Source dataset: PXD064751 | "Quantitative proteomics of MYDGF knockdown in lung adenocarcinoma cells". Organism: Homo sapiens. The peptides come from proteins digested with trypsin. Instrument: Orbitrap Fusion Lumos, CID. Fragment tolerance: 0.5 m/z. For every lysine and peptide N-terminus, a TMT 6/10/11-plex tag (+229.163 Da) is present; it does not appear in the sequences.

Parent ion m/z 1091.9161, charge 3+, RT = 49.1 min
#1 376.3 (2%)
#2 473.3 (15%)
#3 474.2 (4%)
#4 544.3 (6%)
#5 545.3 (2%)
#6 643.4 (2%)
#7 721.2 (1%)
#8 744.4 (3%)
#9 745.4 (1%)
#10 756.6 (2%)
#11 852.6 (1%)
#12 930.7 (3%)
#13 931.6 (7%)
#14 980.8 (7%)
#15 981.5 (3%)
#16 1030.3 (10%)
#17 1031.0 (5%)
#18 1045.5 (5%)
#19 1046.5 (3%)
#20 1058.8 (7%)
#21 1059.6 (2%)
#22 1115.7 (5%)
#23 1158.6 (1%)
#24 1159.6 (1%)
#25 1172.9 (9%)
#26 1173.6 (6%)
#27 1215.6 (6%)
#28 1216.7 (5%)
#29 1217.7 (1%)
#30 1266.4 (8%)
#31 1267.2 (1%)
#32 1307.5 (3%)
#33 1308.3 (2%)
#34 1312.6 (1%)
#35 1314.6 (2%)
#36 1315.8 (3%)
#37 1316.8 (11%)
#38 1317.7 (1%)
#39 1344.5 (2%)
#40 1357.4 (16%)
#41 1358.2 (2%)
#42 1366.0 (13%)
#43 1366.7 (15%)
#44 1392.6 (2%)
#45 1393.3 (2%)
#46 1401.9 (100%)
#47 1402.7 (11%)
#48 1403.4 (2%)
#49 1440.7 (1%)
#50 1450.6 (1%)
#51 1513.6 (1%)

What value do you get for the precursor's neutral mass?
Multiplying (m/z − 1.00728) by 3 gives a neutral mass of 3272.726 Da.

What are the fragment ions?
473.3: y2+
474.2: y2+ isotope
544.3: y3+
545.3: y3+ isotope
643.4: y4+
744.4: y5+
745.4: y5+ isotope
756.6: b12++
930.7: y6+
1030.3: b17++
1045.5: y7+
1046.5: y7+ isotope
1158.6: y8+
1159.6: y8+ isotope
1172.9: b20++
1215.6: y9+
1216.7: y9+ isotope
1314.6: y10+
1357.4: b23-NH3++
1366.0: b23++
1440.7: b11+

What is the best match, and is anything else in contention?
1. DGHFALEELAQAGYEVVGLDWTVAPK 0.99